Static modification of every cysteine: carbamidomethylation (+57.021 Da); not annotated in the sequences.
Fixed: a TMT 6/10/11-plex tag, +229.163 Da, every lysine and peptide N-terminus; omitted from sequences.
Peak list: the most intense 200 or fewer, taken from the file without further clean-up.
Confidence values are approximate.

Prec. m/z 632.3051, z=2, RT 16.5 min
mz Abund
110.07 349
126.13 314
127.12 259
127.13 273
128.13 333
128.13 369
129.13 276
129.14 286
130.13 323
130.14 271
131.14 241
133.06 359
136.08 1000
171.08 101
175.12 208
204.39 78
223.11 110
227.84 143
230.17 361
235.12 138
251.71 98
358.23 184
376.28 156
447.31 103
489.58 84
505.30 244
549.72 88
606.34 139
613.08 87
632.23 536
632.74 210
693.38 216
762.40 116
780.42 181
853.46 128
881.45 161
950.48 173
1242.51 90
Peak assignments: 126.13 = reporter ion, 127.12 = reporter ion, 127.13 = reporter ion, 128.13 = reporter ion, 128.13 = reporter ion, 129.13 = reporter ion, 129.14 = reporter ion, 130.13 = reporter ion, 130.14 = reporter ion, 131.14 = reporter ion, 133.06 = y1, 136.08 = immonium Y, 230.17 = tag ion, 358.23 = b1, 505.30 = b2, 606.34 = b3, 693.38 = b4, 762.40 = b5-H2O, 780.42 = b5, 853.46 = a6, 881.45 = b6, 950.48 = b7-H2O
Proposed sequence: QFTSSTSYN (near certain)
Modified residues: only the fixed ones | Error: -2.0 ppm | Backbone bonds with an ion: 7 of 8 | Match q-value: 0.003 | Measured neutral mass: 1262.596 Da

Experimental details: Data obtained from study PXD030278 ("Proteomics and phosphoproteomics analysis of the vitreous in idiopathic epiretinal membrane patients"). Derived from Homo sapiens. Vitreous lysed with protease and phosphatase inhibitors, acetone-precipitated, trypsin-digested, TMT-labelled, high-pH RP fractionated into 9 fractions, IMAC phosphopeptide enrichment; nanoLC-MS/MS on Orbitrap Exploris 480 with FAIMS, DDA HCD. Recorded for this sample: material: vitreous humor. Protein cleavage by trypsin. Measured on Orbitrap Exploris 480 (HCD).